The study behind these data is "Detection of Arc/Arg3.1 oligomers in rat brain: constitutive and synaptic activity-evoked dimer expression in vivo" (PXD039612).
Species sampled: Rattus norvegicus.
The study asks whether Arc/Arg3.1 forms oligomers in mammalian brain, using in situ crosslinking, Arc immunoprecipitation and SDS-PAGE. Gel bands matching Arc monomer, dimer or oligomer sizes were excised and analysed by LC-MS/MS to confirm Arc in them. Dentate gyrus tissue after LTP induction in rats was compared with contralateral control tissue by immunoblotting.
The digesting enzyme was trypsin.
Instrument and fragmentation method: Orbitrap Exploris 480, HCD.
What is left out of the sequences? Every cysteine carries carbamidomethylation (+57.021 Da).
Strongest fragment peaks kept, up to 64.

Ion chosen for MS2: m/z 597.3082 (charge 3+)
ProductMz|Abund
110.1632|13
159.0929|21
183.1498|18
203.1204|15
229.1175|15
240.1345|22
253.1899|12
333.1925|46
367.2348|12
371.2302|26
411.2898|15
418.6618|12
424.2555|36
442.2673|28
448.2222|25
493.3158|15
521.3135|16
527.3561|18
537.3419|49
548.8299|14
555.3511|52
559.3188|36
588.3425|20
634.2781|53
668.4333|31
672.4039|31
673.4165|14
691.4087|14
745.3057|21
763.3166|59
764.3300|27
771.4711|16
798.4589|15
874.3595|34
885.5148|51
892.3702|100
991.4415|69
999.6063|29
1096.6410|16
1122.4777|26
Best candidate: LGSLIALMVEEGEDWK
Estimated confidence: confident, 98%
Modified residues: none
Mass error: +3.3 ppm
Backbone bonds with an ion: 9 of 15
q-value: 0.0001
Precursor neutral mass: 1788.903 Da
Order taken from the database: L1-L4, I5-A6, G12-E13, W15-K16
What each peak is: 159.0929 imm W, 229.1175 internal VE, 240.1345 b3-H2O, 333.1925 y2, 371.2302 b4, 448.2222 y3, 527.3561 a6, 537.3419 b6-H2O, 555.3511 b6, 634.2781 y5, 668.4333 b7, 745.3057 y6-H2O, 763.3166 y6, 874.3595 y7-H2O, 892.3702 y7, 991.4415 y8, 1122.4777 y9